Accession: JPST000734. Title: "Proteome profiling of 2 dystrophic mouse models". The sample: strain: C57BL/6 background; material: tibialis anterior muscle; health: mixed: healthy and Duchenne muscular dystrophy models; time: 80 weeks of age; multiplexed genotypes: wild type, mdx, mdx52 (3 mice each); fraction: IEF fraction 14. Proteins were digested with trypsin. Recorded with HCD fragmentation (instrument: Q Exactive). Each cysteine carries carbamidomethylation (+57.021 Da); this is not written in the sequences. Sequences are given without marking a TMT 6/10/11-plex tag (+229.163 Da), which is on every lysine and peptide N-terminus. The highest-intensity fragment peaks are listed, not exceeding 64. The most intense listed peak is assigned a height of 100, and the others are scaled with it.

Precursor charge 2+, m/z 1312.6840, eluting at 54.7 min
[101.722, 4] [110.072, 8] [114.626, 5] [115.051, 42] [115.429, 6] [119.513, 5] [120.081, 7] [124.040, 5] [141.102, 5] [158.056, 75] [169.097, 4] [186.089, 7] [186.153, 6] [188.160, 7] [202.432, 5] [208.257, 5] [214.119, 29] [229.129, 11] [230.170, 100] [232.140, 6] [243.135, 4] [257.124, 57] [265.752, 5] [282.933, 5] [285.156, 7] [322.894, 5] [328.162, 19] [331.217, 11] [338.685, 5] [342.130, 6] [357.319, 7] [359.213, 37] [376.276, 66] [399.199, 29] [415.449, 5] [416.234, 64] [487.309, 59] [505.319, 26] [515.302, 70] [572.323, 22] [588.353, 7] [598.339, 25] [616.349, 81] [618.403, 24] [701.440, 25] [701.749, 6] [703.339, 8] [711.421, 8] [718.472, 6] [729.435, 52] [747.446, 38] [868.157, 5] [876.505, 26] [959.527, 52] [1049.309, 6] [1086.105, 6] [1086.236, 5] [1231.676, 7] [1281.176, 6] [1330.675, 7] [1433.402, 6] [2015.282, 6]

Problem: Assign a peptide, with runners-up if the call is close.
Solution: EGVTIFTM(ox)GIEGANPDELEK [0.99]

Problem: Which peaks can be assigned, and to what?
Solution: 120.081 (immonium F) | 186.089 (int. AN) | 230.170 (whole tag) | 243.135 (int. IE) | 331.217 (a1+) | 342.130 (int. PDE) | 359.213 (b1+) | 376.276 (y1+) | 416.234 (b2+) | 487.309 (a3+) | 505.319 (y2+) | 515.302 (b3+) | 588.353 (a4+) | 598.339 (b4-H2O+) | 616.349 (b4+) | 618.403 (y3+) | 701.440 (a5+) | 711.421 (b5-H2O+) | 729.435 (b5+) | 747.446 (y4+) | 876.505 (b6+) | 959.527 (y6+) | 1330.675 (y10+)

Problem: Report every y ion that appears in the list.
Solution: y1, y2, y3, y4, y6 and y10.